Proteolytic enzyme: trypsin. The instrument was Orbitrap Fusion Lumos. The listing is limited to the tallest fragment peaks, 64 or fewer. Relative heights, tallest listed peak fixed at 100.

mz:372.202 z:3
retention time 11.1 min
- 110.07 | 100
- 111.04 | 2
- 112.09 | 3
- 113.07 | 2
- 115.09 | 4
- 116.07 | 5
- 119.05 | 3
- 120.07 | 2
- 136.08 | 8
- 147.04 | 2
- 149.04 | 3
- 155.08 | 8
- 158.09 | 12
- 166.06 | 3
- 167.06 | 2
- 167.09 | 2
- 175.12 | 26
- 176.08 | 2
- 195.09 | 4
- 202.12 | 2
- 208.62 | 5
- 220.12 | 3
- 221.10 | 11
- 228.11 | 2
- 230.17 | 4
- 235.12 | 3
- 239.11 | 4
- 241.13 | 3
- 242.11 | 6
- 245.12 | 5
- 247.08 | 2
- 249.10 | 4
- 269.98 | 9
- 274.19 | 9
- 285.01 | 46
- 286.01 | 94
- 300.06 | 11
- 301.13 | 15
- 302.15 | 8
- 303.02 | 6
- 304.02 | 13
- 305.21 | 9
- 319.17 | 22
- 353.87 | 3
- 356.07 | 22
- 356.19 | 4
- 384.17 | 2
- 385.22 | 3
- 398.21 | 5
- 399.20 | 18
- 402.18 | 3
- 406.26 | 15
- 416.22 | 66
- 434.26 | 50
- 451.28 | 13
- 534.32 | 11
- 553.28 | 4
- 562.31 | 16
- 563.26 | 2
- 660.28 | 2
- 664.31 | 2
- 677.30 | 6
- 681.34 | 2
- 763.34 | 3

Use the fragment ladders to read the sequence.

From precursor m/z 372.202 and charge 3+, the neutral mass comes to 1113.584 Da.

Take water plus a proton (19.018) as the start and read the y series from the C-terminus:
y1 175.12: +156.10 = R
y3 319.17: +144.05 = possibly G + S
y4 416.22: +97.05 = P
y5 553.28: +137.06 = H
y6 681.34: +128.06 = Q
Step from the final y ion to the whole peptide (MH+): 433.25 = E with the terminal +304.21

b-ion ladder, read starting at the N-terminus, from a single proton (1.007):
b1 434.26: +433.25 = E with the terminal +304.21
b2 562.31: +128.05 = Q

These singly charged ions give only part of the sequence: (+304.21)-EQHP{144.05}R.

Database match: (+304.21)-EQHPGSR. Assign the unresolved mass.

GS weighs 144.053, for the gap of 144.05.
Its calculated mass is 1113.585 Da, and the precursor gives 1113.584.

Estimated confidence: 98%
Identified fragments: y1 = 175.12; y3 = 319.17; y4 = 416.22; y4^2 = 208.62; y5 = 553.28; y6 = 681.34; b1 = 434.26; b2 = 562.31; y1-NH3 = 158.09; y2-NH3 = 245.12; y3-NH3 = 302.15; y4-H2O = 398.21; y4-NH3 = 399.20; y6-NH3 = 664.31; a1 = 406.26; a2 = 534.32; internal PG = 155.08; internal HP = 235.12; internal PGS = 242.11; immonium H = 110.07; immonium R-NH3 = 112.09; intact tag = 305.21